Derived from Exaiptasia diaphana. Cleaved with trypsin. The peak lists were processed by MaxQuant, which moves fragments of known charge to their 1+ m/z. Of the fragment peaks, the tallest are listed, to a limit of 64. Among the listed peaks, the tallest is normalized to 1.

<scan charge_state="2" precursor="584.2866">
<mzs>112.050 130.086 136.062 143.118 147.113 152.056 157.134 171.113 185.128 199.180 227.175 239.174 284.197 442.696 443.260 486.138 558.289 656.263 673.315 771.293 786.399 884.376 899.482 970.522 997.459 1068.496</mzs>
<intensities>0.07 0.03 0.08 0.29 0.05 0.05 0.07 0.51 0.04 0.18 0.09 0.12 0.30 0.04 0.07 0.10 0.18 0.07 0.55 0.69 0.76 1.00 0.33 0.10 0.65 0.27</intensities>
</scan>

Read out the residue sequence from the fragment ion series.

The precursor appears at m/z 584.2866 with charge 2+; its neutral mass is 1166.559 Da.

The y series is read from the C-terminus and starts from water plus a proton (19.018):
y1 147.113: +128.095 = K
y? 656.263: +509.150 = a gap of unknown composition
y? 771.293: +115.030 = D
y? 884.376: +113.083 = L/I
y? 997.459: +113.083 = L/I
y? 1068.496: +71.037 = A
Remainder from the last y ion to MH+: 99.07 = V

b series from the N-terminal end, starting value H+ (1.007):
b2 171.113: +170.106 = a mass that would fit A + V, or G + L/I
b3 284.197: +113.084 = L/I

Sequence with mass gaps: VALLD[509.150]K. L stands for leucine or isoleucine, which have the same mass.

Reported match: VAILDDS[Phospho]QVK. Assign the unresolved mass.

DS[Phospho]QV accounts for the 509.150 gap (calc. 509.152).
The peptide's calculated mass is 1166.558 Da.

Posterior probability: 0.99
Peaks accounted for: 884.376 y_7 | 786.399 y_7-H3PO4 | 771.293 y_6 | 997.459 y_8 | 673.315 y_6-H3PO4 | 171.113 b_2 | 899.482 y_8-H3PO4 | 284.197 b_3 | 143.118 a_2 | 1068.496 y_9 | 558.289 y_5-H3PO4 | 199.180 internal IL-CO | 970.522 y_9-H3PO4 | 227.175 internal IL | 656.263 y_5 | 157.134 internal AI-CO | 443.260 y_4-H3PO4 | 147.113 y_1 | 442.696 y_7++ | 185.128 internal AI | 130.086 y_1-NH3